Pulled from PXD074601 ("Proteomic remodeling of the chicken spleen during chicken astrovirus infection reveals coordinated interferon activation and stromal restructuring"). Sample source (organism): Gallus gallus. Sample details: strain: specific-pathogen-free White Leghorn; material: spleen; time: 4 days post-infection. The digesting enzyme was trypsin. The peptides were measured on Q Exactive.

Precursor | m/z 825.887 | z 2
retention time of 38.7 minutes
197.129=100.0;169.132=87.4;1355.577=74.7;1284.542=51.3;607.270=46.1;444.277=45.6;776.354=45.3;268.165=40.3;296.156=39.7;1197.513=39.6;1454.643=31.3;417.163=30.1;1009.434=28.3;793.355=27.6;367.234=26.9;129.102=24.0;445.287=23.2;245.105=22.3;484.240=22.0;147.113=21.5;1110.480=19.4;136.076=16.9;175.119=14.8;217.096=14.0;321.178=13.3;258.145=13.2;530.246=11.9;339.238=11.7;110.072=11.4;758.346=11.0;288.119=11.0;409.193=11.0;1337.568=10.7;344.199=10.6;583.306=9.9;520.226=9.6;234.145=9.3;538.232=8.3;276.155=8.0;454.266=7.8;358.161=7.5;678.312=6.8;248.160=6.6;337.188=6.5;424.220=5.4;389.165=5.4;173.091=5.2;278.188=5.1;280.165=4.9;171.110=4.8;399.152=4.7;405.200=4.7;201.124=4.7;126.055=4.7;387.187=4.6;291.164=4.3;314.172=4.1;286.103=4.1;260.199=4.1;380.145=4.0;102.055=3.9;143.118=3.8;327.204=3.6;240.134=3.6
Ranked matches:
- VPVASSTTDSVSDEEK (confidence 0.99)
Modified residues: none
Chemical formula: C67H111N17O31
Theoretical neutral mass: 1649.7632 Da
Matched intensity: 60%
Bonds covered: 12 of 15
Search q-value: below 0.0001
Precursor neutral mass: 1649.759 Da
Fragment annotation:
197.129=100.0 "b2";169.132=87.4 "a2";1355.577=74.7 "y13";1284.542=51.3 "y12";607.270=46.1 "?";444.277=45.6 "?";776.354=45.3 "y15^2";268.165=40.3 "int. PVA";296.156=39.7 "?";1197.513=39.6 "y11";1454.643=31.3 "y14";417.163=30.1 "?";1009.434=28.3 "y9";793.355=27.6 "y7";367.234=26.9 "b4";129.102=24.0 "y1-18";445.287=23.2 "?";245.105=22.3 "?";484.240=22.0 "?";147.113=21.5 "y1";1110.480=19.4 "y10";136.076=16.9 "?";175.119=14.8 "?";217.096=14.0 "?";321.178=13.3 "?";258.145=13.2 "y2-18";530.246=11.9 "?";339.238=11.7 "a4";110.072=11.4 "?";758.346=11.0 "?";288.119=11.0 "?";409.193=11.0 "?";1337.568=10.7 "y13-18";344.199=10.6 "?";583.306=9.9 "?";520.226=9.6 "y4";234.145=9.3 "?";538.232=8.3 "?";276.155=8.0 "y2";454.266=7.8 "b5";358.161=7.5 "?";678.312=6.8 "?";248.160=6.6 "?";337.188=6.5 "?";424.220=5.4 "?";389.165=5.4 "int. DSVS";173.091=5.2 "?";278.188=5.1 "b3-18";280.165=4.9 "?";171.110=4.8 "?";399.152=4.7 "?";405.200=4.7 "y3";201.124=4.7 "?";126.055=4.7 "?";387.187=4.6 "y3-18";291.164=4.3 "?";314.172=4.1 "?";286.103=4.1 "?";260.199=4.1 "?";380.145=4.0 "?";102.055=3.9 "E immonium";143.118=3.8 "?";327.204=3.6 "?";240.134=3.6 "?"